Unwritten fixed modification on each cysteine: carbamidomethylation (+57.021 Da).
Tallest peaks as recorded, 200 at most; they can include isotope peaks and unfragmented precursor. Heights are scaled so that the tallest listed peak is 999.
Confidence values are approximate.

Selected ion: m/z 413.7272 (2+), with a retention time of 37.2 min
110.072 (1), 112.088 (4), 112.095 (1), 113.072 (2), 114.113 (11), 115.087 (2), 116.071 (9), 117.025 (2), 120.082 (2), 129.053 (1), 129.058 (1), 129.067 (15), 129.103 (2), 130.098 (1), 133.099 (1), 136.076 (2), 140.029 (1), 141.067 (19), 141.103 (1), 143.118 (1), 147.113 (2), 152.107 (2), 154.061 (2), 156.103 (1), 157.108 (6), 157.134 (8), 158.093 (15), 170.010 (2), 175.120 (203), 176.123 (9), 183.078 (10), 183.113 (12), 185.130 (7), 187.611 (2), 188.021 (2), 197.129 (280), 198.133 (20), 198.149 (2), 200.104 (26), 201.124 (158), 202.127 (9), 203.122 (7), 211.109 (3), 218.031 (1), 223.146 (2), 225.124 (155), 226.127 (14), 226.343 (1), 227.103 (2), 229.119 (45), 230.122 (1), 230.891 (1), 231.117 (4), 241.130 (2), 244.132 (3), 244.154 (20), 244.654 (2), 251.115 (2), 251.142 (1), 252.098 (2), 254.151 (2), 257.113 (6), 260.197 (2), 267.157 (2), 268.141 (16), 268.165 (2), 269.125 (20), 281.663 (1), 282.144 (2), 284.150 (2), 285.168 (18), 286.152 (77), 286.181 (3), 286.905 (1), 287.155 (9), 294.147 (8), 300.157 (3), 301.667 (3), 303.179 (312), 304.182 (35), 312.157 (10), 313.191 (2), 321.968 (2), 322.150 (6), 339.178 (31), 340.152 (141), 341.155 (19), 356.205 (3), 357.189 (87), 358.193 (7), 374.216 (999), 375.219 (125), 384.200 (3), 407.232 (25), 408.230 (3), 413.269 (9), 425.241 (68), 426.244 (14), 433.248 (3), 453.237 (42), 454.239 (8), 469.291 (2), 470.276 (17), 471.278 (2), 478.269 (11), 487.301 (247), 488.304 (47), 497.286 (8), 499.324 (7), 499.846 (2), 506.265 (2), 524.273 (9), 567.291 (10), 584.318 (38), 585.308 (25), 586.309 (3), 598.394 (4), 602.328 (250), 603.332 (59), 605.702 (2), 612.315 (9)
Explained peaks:
112.088 immonium R-NH3
157.108 y1-H2O
157.134 LA-CO internal
158.093 y1-NH3
175.120 y1
176.123 y1 M+1
185.130 LA internal
197.129 a2
198.133 a2 M+1
200.104 AQ internal
201.124 LD-CO internal
202.127 LD-CO internal M+1
225.124 b2
226.127 b2 M+1
229.119 LD internal
230.122 LD internal M+1
244.154 y4++
244.654 y4++ M+1
285.168 y2-H2O
286.152 y2-NH3
287.155 y2-NH3 M+1
300.157 DLA internal
301.667 y5++
303.179 y2
304.182 y2 M+1
312.157 a3
340.152 b3
341.155 b3 M+1
356.205 y3-H2O
357.189 y3-NH3
358.193 y3-NH3 M+1
374.216 y3
375.219 y3 M+1
425.241 a4
426.244 a4 M+1
453.237 b4
454.239 b4 M+1
469.291 y4-H2O
470.276 y4-NH3
471.278 y4-NH3 M+1
487.301 y4
488.304 y4 M+1
506.265 b5-H2O
524.273 b5
584.318 y5-H2O
585.308 y5-NH3
586.309 y5-NH3 M+1
602.328 y5
603.332 y5 M+1
Proposed peptide: [-17.0265]-QLDLAQR (confidence 0.99)
Molecular formula: C35H59N11O12
Precursor mass error: +6.5 ppm
Explained intensity: 91%
Bonds covered: 5 of 6
Residues the ladder does not order: Q1-L2

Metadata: This sample is of Homo sapiens origin. Fragmentation method: HCD.